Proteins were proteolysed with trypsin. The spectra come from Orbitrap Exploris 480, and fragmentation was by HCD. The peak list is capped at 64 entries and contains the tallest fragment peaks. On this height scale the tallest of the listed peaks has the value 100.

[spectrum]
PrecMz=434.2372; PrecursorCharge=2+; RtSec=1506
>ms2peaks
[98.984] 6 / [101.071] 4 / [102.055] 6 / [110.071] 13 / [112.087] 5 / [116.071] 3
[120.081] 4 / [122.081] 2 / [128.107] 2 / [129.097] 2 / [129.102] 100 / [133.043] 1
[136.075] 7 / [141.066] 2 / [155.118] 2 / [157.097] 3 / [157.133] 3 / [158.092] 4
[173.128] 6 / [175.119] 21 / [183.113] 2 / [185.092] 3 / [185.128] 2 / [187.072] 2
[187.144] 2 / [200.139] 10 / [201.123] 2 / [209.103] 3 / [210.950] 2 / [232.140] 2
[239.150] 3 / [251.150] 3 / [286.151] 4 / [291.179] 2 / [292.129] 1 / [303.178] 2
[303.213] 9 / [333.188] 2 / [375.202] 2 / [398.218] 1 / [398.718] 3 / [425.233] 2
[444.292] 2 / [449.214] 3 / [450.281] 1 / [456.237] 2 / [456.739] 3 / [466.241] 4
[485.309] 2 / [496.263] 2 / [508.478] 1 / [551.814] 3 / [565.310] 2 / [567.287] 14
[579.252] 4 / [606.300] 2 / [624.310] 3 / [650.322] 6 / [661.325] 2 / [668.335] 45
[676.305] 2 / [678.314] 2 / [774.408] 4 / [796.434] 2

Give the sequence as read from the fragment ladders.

Precursor m/z = 434.2372, charge = 2+, neutral mass = 866.460 Da.

From the C-terminus, the y series, with water plus one proton (19.018) as its origin:
y1 175.119: +156.101 = R
y2 303.178: +128.059 = Q
y3 466.241: +163.063 = Y
y4 567.287: +101.046 = T
y5 668.335: +101.048 = T
y6 796.434: +128.099 = K
How far from the last y ion to MH+? 71.03 = A

Answer: the peptide is AKTTYQR, with calculated mass 866.461 Da.

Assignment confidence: secure, 99%
Fragment assignments: 175.119 [y1 +R]; 303.178 [y2 +Q]; 466.241 [y3 +Y]; 567.287 [y4 +T]; 668.335 [y5 +T]; 796.434 [y6 +K]; 398.718 [y6 2+]; 200.139 [b2 +AK]; 158.092 [y1-NH3]; 286.151 [y2-NH3]; 449.214 [y3-NH3]; 650.322 [y5-H2O]; 183.113 [b2-NH3]; 425.233 [prec-H2O 2+]; 101.071 [imm(Q)]; 112.087 [imm(R-NH3)]; 136.075 [imm(Y)]